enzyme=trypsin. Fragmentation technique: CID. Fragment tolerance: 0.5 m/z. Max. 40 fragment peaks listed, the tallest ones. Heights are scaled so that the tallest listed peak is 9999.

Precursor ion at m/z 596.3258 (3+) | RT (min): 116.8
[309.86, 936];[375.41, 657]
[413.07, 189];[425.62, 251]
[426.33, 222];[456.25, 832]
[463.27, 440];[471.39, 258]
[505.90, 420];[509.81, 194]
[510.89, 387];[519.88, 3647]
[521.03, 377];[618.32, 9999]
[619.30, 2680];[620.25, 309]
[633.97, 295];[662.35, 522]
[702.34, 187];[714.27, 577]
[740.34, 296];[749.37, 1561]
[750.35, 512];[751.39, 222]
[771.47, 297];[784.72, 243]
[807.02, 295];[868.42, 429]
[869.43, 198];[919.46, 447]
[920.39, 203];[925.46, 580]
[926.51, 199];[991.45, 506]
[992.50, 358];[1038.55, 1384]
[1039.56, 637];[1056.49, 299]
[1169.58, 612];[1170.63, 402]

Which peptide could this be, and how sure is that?
KVDIDPTVGLMPFQAR - 99%

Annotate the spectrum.
309.86 = y5++, 456.25 = b4, 463.27 = b9++, 510.89 = b10-H2O++, 519.88 = b10++, 618.32 = y5, 619.30 = y5 iso1, 633.97 = b12++, 749.37 = y6, 750.35 = y6 iso1, 807.02 = b15++, 868.42 = b8, 869.43 = b8 iso1, 919.46 = y8, 920.39 = y8 iso1, 925.46 = b9, 926.51 = b9 iso1, 1038.55 = b10, 1039.56 = b10 iso1, 1169.58 = b11, 1170.63 = b11 iso1

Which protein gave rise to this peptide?
Succinate--CoA ligase [ADP-forming] subunit beta (sucC, Q6MGW1, Bdellovibrio bacteriovorus), residues 146 to 161.

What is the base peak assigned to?
Ion: y5. m/z: 618.32. Corresponds to the last 5 residues (PFQAR), charge 1+.

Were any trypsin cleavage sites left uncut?
Missed sites: 1, after K1.

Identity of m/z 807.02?
The peak at m/z 807.02 is assigned to b15++, which represents the first 15 residues (KVDIDPTVGLMPFQA), charge 2+.